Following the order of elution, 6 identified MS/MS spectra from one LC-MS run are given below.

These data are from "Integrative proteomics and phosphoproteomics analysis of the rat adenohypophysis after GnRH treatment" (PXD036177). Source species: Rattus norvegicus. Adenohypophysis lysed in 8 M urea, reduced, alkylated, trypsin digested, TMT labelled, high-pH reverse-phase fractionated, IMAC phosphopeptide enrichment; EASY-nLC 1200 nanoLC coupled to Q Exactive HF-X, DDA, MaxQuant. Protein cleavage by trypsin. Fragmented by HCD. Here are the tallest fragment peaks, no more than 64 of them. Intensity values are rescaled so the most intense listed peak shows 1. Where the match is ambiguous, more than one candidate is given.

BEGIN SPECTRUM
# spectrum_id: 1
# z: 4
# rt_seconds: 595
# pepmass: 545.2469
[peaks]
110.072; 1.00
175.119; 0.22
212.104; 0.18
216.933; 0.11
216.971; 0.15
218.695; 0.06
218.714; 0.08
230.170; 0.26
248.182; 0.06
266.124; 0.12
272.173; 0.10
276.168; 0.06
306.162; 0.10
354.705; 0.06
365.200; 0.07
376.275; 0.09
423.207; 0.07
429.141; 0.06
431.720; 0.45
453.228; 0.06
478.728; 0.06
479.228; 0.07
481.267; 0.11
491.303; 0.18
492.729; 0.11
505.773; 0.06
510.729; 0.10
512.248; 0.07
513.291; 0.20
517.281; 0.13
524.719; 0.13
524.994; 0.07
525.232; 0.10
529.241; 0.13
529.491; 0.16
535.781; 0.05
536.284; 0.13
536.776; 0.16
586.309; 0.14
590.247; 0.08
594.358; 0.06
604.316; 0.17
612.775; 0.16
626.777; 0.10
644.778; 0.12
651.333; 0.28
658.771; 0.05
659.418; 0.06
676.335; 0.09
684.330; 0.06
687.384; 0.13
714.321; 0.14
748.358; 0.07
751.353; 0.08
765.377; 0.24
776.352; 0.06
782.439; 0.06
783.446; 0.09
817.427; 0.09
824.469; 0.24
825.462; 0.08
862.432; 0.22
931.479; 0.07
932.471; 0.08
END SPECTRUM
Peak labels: 491.303 = y(2), 651.333 = y(3), 765.377 = y(4), 862.432 = y(5), 431.720 = y(5)^2, 714.321 = y(9)^2, 517.281 = b(3), 604.316 = b(4), 751.353 = b(5), 524.719 = b(7)^2, 590.247 = b(8)^2, 658.771 = b(9)^2, 748.358 = y(4)-NH3, 423.207 = y(5)-NH3^2, 586.309 = b(4)-H2O, 212.104 = internal PN, 429.141 = internal HC(cam)M, 110.072 = Imm-H, 230.170 = cleaved tag
Proposed sequence: (tmt)-EASSM(ox)HC(cam)MHPNC(cam)K(tmt)D
Estimated probability: 0.95
Other possibilities: none close

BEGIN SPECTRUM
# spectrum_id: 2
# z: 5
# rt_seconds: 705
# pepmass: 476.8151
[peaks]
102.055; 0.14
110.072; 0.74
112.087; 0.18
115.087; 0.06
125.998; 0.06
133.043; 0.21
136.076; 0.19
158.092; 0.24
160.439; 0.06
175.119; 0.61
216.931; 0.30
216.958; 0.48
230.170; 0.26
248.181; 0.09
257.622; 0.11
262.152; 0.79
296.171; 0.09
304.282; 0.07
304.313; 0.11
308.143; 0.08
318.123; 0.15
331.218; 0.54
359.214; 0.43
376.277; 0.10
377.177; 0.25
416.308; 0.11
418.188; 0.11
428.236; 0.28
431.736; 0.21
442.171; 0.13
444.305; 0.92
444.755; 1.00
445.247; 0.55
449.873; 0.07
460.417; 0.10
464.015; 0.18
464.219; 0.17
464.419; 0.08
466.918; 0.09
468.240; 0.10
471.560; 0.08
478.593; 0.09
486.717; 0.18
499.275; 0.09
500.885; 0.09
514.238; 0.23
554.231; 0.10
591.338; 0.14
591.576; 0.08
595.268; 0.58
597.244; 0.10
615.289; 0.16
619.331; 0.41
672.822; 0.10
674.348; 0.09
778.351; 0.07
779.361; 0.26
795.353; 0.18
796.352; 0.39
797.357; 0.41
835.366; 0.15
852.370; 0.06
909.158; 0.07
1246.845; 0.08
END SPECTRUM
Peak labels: 175.119 = y(1), 262.152 = y(2), 377.177 = y(3), 514.238 = y(4), 257.622 = y(4)^2, 615.289 = y(5), 308.143 = y(5)^2, 778.351 = y(6), 835.366 = y(7), 418.188 = y(7)^2, 486.717 = y(8)^2, 500.885 = y(12)^3, 554.231 = y(13)^3, 597.244 = y(14)^3, 331.218 = b(1), 444.305 = b(2), 591.338 = b(3), 158.092 = y(1)-NH3, 416.308 = a(2), 464.015 = precursor-CH4SO^5, 102.055 = Imm-E, 110.072 = Imm-H, 112.087 = Imm-R-NH3, 133.043 = Imm-C(cam), 136.076 = Imm-Y, 230.170 = cleaved tag, 464.219 = precursor-CH4SO^5 M+1, 464.419 = precursor-CH4SO^5 M+2
Proposed sequence: (tmt)-TLM(ox)EC(cam)C(cam)RPDHGYTHDSR
Estimated probability: 0.99
Other possibilities: none close

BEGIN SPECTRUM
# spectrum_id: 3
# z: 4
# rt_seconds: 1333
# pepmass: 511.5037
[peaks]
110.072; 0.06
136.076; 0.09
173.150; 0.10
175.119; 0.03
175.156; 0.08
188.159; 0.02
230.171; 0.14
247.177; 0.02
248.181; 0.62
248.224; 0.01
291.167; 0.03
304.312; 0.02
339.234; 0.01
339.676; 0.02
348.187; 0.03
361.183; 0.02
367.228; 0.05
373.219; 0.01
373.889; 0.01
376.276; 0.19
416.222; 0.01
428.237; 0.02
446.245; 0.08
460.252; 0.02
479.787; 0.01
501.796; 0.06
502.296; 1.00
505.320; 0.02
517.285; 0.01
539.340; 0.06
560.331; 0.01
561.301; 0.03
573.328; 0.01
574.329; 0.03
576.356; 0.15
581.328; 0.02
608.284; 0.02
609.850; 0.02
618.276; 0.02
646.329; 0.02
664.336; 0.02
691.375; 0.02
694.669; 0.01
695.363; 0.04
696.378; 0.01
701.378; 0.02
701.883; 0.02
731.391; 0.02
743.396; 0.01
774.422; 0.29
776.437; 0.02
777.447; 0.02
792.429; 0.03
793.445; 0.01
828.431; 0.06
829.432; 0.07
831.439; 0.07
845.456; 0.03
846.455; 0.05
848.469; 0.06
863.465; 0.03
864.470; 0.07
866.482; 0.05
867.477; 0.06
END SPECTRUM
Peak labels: 175.119 = y(1), 361.183 = y(3), 460.252 = y(4), 561.301 = y(5), 618.276 = y(10)^2, 367.228 = b(1), 581.328 = b(3), 291.167 = b(3)^2, 695.363 = b(4), 348.187 = b(4)^2, 339.676 = b(4)-NH3^2, 339.234 = a(1), 110.072 = Imm-H, 230.171 = cleaved tag
Proposed sequence: (tmt)-HVDNIM(ox)FENHTVADR
Estimated probability: 0.90
Other possibilities: none close

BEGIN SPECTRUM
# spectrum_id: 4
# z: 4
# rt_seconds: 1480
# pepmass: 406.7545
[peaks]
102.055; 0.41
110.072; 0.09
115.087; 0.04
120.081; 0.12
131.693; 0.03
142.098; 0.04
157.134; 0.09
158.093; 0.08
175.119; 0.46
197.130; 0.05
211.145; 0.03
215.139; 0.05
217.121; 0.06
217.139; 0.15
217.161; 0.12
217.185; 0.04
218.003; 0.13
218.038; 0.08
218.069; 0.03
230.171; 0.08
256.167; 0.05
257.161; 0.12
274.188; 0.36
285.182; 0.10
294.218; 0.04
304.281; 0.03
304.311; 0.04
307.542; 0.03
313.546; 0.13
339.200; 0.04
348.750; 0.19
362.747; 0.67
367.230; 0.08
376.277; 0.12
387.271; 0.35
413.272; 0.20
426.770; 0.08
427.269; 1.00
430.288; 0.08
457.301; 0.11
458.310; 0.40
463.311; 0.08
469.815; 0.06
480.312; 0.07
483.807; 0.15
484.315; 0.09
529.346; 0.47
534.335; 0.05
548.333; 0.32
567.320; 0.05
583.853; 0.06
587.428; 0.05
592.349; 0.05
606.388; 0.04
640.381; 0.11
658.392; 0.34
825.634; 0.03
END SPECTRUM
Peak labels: 175.119 = y(1), 274.188 = y(2), 387.271 = y(3), 458.310 = y(4), 529.346 = y(5), 658.392 = y(6), 587.428 = b(1), 294.218 = b(1)^2, 362.747 = b(2)^2, 427.269 = b(3)^2, 285.182 = b(3)^3, 483.807 = b(4)^2, 548.333 = b(5)^2, 583.853 = b(6)^2, 158.093 = y(1)-NH3, 257.161 = y(2)-NH3, 640.381 = y(6)-H2O, 256.167 = internal AAI, 102.055 = Imm-E, 110.072 = Imm-H, 230.171 = cleaved tag
Proposed sequence: (tmt)-K(tmt)HEIEAAIVR
Estimated probability: 0.99
Other possibilities: none close

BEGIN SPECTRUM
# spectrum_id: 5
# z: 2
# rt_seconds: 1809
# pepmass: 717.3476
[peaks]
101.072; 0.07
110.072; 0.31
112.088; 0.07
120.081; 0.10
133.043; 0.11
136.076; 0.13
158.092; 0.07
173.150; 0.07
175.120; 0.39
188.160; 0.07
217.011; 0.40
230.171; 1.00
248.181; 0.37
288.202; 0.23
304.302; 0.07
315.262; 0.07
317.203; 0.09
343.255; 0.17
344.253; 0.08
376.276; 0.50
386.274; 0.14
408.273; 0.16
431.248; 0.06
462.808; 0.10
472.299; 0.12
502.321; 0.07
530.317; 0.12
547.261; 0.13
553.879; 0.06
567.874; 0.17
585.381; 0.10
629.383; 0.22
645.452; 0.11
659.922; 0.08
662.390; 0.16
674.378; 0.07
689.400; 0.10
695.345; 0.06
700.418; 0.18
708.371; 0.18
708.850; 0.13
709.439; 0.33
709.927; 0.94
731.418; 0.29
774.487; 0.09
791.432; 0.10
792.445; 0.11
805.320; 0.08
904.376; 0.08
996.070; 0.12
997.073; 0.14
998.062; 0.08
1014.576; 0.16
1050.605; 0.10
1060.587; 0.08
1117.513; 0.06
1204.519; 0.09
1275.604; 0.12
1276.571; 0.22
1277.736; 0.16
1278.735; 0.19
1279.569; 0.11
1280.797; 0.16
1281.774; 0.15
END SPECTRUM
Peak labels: 175.120 = y(1), 805.320 = y(5), 904.376 = y(6), 1117.513 = y(8), 317.203 = b(1), 431.248 = b(2), 530.317 = b(3), 629.383 = b(4), 792.445 = b(5), 158.092 = y(1)-NH3, 502.321 = a(3), 112.088 = Imm-R-NH3, 120.081 = Imm-F, 133.043 = Imm-C(cam), 136.076 = Imm-Y, 230.171 = cleaved tag
Proposed sequence: (tmt)-SNVVYC(cam)C(cam)FR
Estimated probability: 0.90
Other possibilities: none close

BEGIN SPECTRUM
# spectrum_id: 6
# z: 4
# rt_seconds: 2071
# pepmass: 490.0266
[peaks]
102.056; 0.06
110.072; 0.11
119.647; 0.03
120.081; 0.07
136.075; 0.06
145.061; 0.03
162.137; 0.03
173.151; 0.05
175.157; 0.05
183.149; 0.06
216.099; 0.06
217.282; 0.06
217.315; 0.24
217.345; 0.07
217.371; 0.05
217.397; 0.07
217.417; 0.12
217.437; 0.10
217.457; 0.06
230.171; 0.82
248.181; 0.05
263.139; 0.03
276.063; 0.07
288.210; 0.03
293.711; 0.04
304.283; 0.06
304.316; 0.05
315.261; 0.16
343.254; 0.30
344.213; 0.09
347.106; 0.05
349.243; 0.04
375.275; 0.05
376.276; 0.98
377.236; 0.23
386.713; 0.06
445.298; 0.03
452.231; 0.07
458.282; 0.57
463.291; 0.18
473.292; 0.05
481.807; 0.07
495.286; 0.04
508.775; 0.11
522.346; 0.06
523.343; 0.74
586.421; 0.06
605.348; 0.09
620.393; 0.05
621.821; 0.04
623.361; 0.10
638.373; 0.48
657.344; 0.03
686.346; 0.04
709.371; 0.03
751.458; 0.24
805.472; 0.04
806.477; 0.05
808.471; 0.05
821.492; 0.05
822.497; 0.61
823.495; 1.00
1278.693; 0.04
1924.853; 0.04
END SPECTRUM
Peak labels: 376.276 = y(1), 586.421 = y(3), 293.711 = y(3)^2, 386.713 = b(5)^2, 452.231 = b(6)^2, 508.775 = b(7)^2, 621.821 = b(9)^2, 686.346 = b(10)^2, 102.056 = Imm-E, 230.171 = cleaved tag
Proposed sequence: (tmt)-RGAEEMLPEEPLK(tmt)
Estimated probability: 0.90
Other possibilities: none close